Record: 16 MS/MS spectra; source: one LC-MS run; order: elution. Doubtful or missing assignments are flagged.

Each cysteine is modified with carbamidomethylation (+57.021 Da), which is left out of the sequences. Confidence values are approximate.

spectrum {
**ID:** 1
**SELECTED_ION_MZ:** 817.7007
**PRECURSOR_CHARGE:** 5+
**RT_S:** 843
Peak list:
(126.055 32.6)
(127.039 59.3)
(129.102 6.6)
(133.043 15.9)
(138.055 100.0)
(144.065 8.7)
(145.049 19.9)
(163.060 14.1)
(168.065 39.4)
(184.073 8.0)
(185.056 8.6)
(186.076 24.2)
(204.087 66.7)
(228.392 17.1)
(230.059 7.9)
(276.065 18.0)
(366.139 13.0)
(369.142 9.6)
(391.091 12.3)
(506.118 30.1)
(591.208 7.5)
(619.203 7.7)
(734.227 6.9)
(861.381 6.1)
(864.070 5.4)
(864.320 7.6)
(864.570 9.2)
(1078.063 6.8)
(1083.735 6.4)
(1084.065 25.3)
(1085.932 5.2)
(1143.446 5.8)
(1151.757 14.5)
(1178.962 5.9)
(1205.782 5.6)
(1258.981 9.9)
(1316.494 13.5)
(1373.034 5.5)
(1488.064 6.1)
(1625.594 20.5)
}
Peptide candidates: unidentified

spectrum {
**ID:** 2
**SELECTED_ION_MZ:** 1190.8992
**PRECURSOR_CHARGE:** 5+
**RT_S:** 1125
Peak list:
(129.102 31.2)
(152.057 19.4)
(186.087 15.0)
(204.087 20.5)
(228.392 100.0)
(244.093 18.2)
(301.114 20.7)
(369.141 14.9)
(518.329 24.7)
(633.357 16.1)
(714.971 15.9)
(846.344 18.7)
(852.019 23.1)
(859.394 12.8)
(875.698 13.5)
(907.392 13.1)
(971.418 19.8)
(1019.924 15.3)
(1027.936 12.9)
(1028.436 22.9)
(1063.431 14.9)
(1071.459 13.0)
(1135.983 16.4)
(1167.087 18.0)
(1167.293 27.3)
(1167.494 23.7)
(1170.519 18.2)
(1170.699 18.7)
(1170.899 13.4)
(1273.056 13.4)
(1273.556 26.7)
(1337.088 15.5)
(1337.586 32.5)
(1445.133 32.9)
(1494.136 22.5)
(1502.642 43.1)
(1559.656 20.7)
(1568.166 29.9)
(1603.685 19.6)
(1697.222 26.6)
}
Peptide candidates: no confident match

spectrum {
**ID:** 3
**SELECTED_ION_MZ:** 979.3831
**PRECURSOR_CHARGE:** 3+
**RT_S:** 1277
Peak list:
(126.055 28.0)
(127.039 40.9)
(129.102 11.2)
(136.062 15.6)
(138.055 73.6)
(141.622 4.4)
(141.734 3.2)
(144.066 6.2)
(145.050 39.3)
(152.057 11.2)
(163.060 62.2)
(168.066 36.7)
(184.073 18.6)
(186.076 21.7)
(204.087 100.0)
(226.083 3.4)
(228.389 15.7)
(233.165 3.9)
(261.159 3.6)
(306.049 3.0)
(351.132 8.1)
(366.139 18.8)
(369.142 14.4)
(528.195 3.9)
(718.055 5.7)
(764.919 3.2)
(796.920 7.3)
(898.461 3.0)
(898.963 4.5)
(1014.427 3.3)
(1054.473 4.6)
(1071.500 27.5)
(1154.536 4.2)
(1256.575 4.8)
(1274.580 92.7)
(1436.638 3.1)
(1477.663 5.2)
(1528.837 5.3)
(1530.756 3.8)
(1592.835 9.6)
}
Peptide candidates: unidentified

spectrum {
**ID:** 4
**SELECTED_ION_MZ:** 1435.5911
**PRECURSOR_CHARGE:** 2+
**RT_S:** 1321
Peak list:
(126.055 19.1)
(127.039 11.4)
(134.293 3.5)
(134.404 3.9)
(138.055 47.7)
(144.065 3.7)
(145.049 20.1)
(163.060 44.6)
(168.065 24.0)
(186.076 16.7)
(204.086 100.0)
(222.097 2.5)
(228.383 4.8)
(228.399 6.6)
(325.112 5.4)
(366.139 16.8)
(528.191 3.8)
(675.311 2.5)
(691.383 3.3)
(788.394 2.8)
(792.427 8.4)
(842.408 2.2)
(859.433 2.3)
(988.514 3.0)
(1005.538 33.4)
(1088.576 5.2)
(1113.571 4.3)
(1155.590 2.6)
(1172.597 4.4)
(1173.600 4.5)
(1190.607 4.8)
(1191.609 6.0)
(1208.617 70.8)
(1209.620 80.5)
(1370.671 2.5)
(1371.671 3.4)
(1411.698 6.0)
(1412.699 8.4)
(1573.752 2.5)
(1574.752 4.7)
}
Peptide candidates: {"N(HexNAc2Hex9)VTSCILAK": "fairly confident"}
Precursor mass error: +0.4 ppm; Bond coverage: 5 of 8
Ion assignments: 204.086 is HexNAc, 1209.620 is Y1 isotope, 1208.617 is Y1, 138.055 is HexNAc fragment, 1005.538 is Y0, 168.065 is HexNAc-2H2O, 366.139 is HexHexNAc, 186.076 is HexNAc-H2O, 792.427 is y7, 1412.699 is Y2 isotope, 1411.698 is Y2, 1574.752 is Y3 isotope, 528.191 is Hex2HexNAc, 144.065 is HexNAc fragment, 691.383 is y6, 788.394 is b7, 1573.752 is Y3, 675.311 is b6, 859.433 is b8, 842.408 is b8-NH3

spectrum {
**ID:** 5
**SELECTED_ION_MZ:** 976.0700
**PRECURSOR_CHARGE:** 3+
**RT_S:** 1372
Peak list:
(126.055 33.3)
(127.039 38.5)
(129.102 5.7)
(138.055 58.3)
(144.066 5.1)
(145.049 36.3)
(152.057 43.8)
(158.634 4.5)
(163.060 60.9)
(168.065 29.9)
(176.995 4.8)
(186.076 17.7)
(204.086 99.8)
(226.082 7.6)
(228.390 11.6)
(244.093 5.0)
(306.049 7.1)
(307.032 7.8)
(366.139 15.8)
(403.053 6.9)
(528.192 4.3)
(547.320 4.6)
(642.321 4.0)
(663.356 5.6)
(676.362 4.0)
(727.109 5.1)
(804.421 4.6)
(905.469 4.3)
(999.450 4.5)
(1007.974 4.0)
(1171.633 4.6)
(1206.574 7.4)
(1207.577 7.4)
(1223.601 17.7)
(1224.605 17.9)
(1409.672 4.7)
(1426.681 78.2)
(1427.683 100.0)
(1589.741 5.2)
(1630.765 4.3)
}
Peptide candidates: {"GN(HexNAc2Hex8)FTQEASLTR": "fairly confident"}
Precursor mass error: +4.3 ppm; Bond coverage: 4 of 10
Ion assignments: 1427.683 is Y1 isotope, 204.086 is HexNAc, 1426.681 is Y1, 138.055 is HexNAc fragment, 168.065 is HexNAc-2H2O, 1224.605 is Y0 isotope, 186.076 is HexNAc-H2O, 1223.601 is Y0, 366.139 is HexHexNAc, 144.066 is HexNAc fragment, 804.421 is y7, 547.320 is y5, 905.469 is y8, 528.192 is Hex2HexNAc, 676.362 is y6

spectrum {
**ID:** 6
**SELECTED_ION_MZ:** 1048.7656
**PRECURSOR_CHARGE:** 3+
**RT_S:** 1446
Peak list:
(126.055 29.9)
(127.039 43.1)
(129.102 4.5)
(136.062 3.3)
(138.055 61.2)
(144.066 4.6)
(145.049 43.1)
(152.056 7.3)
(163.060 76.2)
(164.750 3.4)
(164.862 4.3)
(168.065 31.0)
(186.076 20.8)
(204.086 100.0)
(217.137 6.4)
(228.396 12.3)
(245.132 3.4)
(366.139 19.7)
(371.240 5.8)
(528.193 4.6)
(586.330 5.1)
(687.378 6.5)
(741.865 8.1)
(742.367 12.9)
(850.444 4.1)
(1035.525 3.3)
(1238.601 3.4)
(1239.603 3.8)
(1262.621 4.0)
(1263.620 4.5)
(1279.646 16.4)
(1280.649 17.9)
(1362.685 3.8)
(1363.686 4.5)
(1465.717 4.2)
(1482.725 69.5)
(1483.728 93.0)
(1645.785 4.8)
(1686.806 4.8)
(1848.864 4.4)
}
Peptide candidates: {"IMAN(HexNAc2Hex9)YTSGAPVR": "fairly confident"}
Precursor mass error: +0.6 ppm; Bond coverage: 5 of 11
Ion assignments: 204.086 is HexNAc, 1483.728 is Y1 isotope, 1482.725 is Y1, 138.055 is HexNAc fragment, 168.065 is HexNAc-2H2O, 186.076 is HexNAc-H2O, 366.139 is HexHexNAc, 1280.649 is Y0 isotope, 1279.646 is Y0, 742.367 is Y1^2 isotope, 741.865 is Y1^2, 687.378 is y7, 217.137 is a2, 371.240 is y3, 586.330 is y6, 528.193 is Hex2HexNAc, 144.066 is HexNAc fragment, 850.444 is y8, 245.132 is b2, 1035.525 is y10

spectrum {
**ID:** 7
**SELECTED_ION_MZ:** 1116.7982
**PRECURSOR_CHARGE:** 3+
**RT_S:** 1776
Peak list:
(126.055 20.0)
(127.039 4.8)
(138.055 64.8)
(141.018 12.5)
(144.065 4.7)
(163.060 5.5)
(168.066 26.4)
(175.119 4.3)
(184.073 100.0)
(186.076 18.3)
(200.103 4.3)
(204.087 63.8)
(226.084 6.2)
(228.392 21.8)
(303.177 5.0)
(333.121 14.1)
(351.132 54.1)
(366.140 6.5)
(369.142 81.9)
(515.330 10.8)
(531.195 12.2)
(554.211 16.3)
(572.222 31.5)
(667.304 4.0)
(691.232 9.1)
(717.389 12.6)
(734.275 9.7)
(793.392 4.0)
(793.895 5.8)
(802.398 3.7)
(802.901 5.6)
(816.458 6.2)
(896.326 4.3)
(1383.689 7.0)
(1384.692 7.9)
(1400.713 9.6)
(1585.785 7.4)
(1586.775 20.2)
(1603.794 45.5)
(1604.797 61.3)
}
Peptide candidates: {"QAEAANVSDLVQR carrying about 1947 Da of N-glycan of unsettled composition, taking the precursor as the M+1 isotope peak": "fairly confident"}
Ion assignments: 138.055 is HexNAc fragment, 204.087 is HexNAc, 1604.797 is Y1 isotope, 1603.794 is Y1, 168.066 is HexNAc-2H2O, 186.076 is HexNAc-H2O, 717.389 is y6, 515.330 is y4, 1400.713 is Y0, 366.140 is HexHexNAc, 816.458 is y7, 802.901 is Y1^2 isotope, 303.177 is y2, 144.065 is HexNAc fragment, 175.119 is y1, 200.103 is b2, 667.304 is b7-NH3, 802.398 is Y1^2

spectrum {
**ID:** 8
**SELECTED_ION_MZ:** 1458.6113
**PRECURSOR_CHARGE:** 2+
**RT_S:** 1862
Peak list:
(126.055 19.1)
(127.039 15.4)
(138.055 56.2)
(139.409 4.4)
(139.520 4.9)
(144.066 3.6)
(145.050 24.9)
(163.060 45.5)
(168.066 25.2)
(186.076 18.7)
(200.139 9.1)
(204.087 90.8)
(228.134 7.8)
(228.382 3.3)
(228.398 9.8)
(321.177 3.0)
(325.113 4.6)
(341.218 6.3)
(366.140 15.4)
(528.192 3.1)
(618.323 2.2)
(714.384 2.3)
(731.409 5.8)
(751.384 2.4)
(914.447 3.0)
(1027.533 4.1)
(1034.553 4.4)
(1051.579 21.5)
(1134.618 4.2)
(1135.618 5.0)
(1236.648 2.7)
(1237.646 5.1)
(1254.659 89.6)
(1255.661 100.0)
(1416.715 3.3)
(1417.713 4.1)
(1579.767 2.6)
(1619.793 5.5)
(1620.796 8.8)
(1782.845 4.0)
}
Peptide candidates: {"NILYN(HexNAc2Hex9)ISSK": "fairly confident"}
Precursor mass error: +1.0 ppm; Bond coverage: 4 of 8; Source protein: SFRICE_018658 (SFRICE_018658, A0A2H1WDY9); Species: Spodoptera frugiperda
Ion assignments: 1255.661 is Y1 isotope, 204.087 is HexNAc, 1254.659 is Y1, 138.055 is HexNAc fragment, 168.066 is HexNAc-2H2O, 1051.579 is Y0, 186.076 is HexNAc-H2O, 366.140 is HexHexNAc, 200.139 is a2, 1620.796 is Y3 isotope, 228.134 is b2, 341.218 is b3, 731.409 is b6, 1619.793 is Y3, 144.066 is HexNAc fragment, 528.192 is Hex2HexNAc, 321.177 is y3, 714.384 is b6-NH3, 618.323 is b5

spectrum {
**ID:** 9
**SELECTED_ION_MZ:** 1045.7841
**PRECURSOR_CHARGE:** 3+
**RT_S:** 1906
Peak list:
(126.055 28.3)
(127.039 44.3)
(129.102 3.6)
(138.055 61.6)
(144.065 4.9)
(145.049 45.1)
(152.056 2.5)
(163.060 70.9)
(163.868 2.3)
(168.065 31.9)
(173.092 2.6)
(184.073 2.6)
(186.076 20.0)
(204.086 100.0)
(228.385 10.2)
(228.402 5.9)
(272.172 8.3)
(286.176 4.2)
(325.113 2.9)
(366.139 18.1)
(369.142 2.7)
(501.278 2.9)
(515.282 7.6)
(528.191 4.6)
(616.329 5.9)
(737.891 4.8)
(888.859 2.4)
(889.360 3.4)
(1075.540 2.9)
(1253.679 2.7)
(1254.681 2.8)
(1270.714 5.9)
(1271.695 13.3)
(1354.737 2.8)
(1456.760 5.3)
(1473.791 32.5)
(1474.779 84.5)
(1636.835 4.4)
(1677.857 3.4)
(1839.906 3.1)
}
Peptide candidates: {"TALLSGN(HexNAc2Hex9)ITQPR": "fairly confident"}
Precursor mass error: -2.5 ppm; Bond coverage: 4 of 11
Ion assignments: 204.086 is HexNAc, 138.055 is HexNAc fragment, 1473.791 is Y1, 168.065 is HexNAc-2H2O, 186.076 is HexNAc-H2O, 366.139 is HexHexNAc, 272.172 is y2, 1270.714 is Y0, 144.065 is HexNAc fragment, 528.191 is Hex2HexNAc, 286.176 is b3, 501.278 is y4, 173.092 is b2

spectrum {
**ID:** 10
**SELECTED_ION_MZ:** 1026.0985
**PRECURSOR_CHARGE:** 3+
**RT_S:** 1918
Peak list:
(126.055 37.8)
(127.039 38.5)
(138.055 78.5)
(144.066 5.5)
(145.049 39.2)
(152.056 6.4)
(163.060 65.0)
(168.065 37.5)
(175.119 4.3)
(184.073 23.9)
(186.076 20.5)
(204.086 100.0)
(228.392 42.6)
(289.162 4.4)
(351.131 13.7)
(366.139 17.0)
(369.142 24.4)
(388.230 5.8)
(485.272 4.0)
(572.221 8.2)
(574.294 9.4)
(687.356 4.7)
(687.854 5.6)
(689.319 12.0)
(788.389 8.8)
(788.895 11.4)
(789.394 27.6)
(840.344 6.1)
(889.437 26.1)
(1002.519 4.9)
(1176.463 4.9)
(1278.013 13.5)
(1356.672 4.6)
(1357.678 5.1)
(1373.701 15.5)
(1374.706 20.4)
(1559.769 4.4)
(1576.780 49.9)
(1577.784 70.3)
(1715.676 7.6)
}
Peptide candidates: {"TGVN(HexNAc2Hex8)ITVDADNVR": "fairly confident"}
Precursor mass error: -0.8 ppm; Bond coverage: 7 of 12
Ion assignments: 204.086 is HexNAc, 138.055 is HexNAc fragment, 1577.784 is Y1 isotope, 1576.780 is Y1, 168.065 is HexNAc-2H2O, 889.437 is y8, 186.076 is HexNAc-H2O, 1374.706 is Y0 isotope, 366.139 is HexHexNAc, 1373.701 is Y0, 689.319 is y6, 788.895 is Y1^2, 574.294 is y5, 788.389 is y7, 388.230 is y3, 687.854 is Y0^2 isotope, 144.066 is HexNAc fragment, 1002.519 is y9, 687.356 is Y0^2, 175.119 is y1, 485.272 is b5

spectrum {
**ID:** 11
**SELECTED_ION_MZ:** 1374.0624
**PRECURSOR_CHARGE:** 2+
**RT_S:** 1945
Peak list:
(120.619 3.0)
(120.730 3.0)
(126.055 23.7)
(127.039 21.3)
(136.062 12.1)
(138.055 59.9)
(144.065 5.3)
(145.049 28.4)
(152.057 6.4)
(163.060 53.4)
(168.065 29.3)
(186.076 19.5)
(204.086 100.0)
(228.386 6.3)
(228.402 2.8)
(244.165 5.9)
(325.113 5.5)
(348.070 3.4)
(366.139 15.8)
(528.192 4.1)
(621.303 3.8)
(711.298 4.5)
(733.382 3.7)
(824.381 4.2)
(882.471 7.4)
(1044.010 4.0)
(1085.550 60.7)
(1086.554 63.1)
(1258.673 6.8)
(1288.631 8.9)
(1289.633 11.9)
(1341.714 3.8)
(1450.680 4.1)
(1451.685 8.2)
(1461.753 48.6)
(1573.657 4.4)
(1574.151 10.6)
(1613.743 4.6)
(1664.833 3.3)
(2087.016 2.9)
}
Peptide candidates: unassigned

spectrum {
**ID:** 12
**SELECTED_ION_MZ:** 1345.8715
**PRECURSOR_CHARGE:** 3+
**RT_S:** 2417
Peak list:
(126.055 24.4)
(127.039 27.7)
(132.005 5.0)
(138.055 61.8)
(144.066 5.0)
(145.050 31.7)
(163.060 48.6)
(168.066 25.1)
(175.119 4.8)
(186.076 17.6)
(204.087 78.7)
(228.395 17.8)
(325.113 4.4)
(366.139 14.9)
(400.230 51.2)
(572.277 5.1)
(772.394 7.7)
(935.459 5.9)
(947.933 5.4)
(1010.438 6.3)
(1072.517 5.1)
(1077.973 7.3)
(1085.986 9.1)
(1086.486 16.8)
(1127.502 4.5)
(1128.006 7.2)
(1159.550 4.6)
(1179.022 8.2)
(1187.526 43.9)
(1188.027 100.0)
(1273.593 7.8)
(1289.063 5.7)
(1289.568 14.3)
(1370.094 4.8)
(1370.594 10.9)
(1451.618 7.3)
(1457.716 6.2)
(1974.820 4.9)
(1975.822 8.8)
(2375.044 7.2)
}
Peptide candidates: {"YN(HexNAc2Hex9)SSMMLANSHYSLGDPQR": "fairly confident"}
Precursor mass error: +0.3 ppm; Bond coverage: 9 of 18
Ion assignments: 1188.027 is Y1^2 isotope, 204.087 is HexNAc, 138.055 is HexNAc fragment, 400.230 is y3, 1187.526 is Y1^2, 168.066 is HexNAc-2H2O, 186.076 is HexNAc-H2O, 1086.486 is Y0^2 isotope, 366.139 is HexHexNAc, 1289.568 is Y2^2 isotope, 1370.594 is Y3^2 isotope, 1085.986 is Y0^2, 1273.593 is y11, 772.394 is y7, 1457.716 is y13, 935.459 is y8, 1289.063 is Y2^2, 1072.517 is y9, 572.277 is y5, 144.066 is HexNAc fragment, 175.119 is y1, 1370.094 is Y3^2, 1159.550 is y10

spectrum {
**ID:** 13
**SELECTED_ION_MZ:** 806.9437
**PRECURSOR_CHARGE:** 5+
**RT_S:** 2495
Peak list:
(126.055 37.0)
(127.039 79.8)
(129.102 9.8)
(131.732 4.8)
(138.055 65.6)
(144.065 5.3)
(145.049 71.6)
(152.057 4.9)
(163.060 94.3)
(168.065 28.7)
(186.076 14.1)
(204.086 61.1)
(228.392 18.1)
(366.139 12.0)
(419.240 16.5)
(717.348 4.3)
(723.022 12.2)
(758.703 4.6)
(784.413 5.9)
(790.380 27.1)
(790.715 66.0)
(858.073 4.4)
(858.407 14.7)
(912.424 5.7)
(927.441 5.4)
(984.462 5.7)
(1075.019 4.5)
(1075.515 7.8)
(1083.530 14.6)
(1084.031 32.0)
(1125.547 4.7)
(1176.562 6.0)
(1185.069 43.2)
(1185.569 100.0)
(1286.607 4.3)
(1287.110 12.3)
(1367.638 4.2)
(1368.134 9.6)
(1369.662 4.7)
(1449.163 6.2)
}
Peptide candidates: no confident match

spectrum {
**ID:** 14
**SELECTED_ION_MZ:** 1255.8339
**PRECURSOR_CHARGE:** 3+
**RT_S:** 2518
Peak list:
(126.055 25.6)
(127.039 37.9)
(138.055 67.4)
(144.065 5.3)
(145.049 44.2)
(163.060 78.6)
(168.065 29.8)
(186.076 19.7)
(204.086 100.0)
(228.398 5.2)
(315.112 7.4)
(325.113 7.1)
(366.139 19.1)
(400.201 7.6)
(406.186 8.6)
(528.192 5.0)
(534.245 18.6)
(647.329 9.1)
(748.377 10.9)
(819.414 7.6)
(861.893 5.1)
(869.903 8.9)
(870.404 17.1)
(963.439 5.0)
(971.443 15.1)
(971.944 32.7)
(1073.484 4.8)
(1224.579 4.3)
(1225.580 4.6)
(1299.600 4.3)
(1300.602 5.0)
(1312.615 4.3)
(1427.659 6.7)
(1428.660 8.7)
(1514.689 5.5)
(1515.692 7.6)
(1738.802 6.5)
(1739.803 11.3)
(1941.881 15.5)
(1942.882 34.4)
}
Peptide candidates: {"CGPLSGAYN(HexNAc2Hex10)ATLGAACR": "fairly confident"}
Precursor mass error: +0.1 ppm; Bond coverage: 7 of 16
Ion assignments: 204.086 is HexNAc, 138.055 is HexNAc fragment, 1942.882 is Y1 isotope, 971.944 is Y1^2 isotope, 168.065 is HexNAc-2H2O, 186.076 is HexNAc-H2O, 366.139 is HexHexNAc, 534.245 is y5, 870.404 is Y0^2 isotope, 1941.881 is Y1, 971.443 is Y1^2, 1739.803 is Y0 isotope, 748.377 is y7, 647.329 is y6, 869.903 is Y0^2, 406.186 is y3, 819.414 is y8, 315.112 is b3, 1738.802 is Y0, 144.065 is HexNAc fragment, 528.192 is Hex2HexNAc, 1225.580 is y12 isotope, 1224.579 is y12

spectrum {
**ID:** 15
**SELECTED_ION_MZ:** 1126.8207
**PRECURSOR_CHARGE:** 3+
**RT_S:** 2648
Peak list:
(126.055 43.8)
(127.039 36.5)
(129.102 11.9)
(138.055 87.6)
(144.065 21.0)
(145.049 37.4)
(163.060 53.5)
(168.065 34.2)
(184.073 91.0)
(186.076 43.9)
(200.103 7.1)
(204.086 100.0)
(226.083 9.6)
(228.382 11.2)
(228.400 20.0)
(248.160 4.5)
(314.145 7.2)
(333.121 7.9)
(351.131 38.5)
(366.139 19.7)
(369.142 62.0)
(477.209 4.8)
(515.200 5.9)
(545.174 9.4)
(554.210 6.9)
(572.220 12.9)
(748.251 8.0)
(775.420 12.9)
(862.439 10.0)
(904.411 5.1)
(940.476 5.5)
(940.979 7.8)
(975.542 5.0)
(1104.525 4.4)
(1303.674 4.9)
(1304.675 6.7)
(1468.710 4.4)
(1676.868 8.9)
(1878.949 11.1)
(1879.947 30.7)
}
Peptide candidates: none found

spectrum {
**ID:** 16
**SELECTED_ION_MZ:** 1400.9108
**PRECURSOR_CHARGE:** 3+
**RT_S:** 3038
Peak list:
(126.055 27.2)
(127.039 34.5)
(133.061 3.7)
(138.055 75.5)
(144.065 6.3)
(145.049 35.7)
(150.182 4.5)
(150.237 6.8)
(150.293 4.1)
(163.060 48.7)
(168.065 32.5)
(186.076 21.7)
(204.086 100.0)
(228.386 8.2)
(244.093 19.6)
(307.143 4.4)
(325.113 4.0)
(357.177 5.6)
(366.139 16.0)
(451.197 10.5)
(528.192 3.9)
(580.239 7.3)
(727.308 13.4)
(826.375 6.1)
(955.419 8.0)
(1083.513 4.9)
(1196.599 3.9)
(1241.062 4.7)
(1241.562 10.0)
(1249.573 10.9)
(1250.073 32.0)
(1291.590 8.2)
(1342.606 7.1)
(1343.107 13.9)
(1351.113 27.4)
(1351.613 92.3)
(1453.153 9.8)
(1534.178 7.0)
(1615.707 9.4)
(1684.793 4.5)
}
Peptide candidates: {"DQLQSN(HexNAc2Hex8)ETQEELKEVFEGSCK": "fairly confident"}
Precursor mass error: +0.3 ppm; Bond coverage: 10 of 20
Ion assignments: 204.086 is HexNAc, 138.055 is HexNAc fragment, 168.065 is HexNAc-2H2O, 1351.113 is Y1^2, 186.076 is HexNAc-H2O, 244.093 is b2, 366.139 is HexHexNAc, 727.308 is y6, 1249.573 is Y0^2, 451.197 is y4, 955.419 is y8, 580.239 is y5, 144.065 is HexNAc fragment, 826.375 is y7, 357.177 is b3, 1083.513 is y9, 307.143 is y2, 528.192 is Hex2HexNAc, 1196.599 is y10

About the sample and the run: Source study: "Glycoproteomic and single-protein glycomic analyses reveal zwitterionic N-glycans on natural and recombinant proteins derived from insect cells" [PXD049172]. Organisms in this study: Spodoptera frugiperda and Trichoplusia ni. Qualitative glycoproteomic survey of the native N-glycoproteome of insect cell lines used for recombinant protein production, looking for non-human glycan features such as phosphorylcholine and glucuronic acid. Whole-cell tryptic digests were enriched for glycopeptides by ion-pairing HILIC, and individual fractions were analysed by LC-MS/MS. These runs are fractions of a single pooled Sf9 sample. Sf9 cells grown 4 days in plain IPL-41 medium, lysed in urea, reduced, alkylated and trypsin-digested; C18-SPE cleanup, then IP-HILIC (TSK-Amide 80) glycopeptide fractionation; data-dependent nanoLC-ESI-MS/MS on an Orbitrap Exploris 480. Proteins were digested with trypsin. The instrument was Orbitrap Exploris 480.